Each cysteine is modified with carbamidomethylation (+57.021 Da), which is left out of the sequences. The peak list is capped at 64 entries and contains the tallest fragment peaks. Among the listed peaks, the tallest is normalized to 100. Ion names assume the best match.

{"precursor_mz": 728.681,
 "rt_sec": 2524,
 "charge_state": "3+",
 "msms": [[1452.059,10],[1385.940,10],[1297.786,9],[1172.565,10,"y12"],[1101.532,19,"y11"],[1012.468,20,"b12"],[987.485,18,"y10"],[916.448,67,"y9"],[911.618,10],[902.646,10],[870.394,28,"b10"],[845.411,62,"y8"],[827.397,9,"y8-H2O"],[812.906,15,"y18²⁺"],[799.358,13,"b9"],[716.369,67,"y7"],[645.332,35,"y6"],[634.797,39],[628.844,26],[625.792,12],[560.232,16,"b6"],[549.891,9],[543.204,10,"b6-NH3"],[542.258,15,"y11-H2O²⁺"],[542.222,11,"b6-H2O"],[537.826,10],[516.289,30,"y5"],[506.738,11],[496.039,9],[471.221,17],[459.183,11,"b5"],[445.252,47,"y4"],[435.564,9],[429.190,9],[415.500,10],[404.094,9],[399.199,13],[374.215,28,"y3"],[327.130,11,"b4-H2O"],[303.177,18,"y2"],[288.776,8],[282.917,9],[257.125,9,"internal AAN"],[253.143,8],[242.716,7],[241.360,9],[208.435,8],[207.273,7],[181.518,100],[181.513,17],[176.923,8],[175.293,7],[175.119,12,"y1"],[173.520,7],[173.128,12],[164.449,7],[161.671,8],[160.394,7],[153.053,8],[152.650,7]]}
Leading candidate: GASENTPAAAAAANAAEAEAAAQR
How sure: 0.99
Formula: C87H142N30O36
Monoisotopic mass: 2183.0203 Da
Explained intensity: 55%
Bond coverage: 16 of 23
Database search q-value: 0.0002
Source protein: Nephrocystin 3-like N-terminal domain-containing protein (CHLRE_03g159350v5, A0A2K3DW96)
Location: 2110-2133
Species: Chlamydomonas reinhardtii
Residues the ladder does not order: G1-N5, P7-A9

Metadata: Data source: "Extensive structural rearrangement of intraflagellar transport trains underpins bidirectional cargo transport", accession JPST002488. organism=Chlamydomonas reinhardtii. Conditions of this sample: strain: CC-4422 (dhc1b-3, mt+); genotype: dhc1b-3 temperature-sensitive dynein-2 heavy chain mutant; material: cilia; treatment: 34 °C for 10 hours, in situ DSSO cross-linking; medium: Tris-acetate-phosphate (TAP); extract: DSSO cross-linked peptides, size exclusion chromatography fraction; fraction: SEC C4. The protease used was trypsin. Spectra were acquired on Orbitrap Eclipse.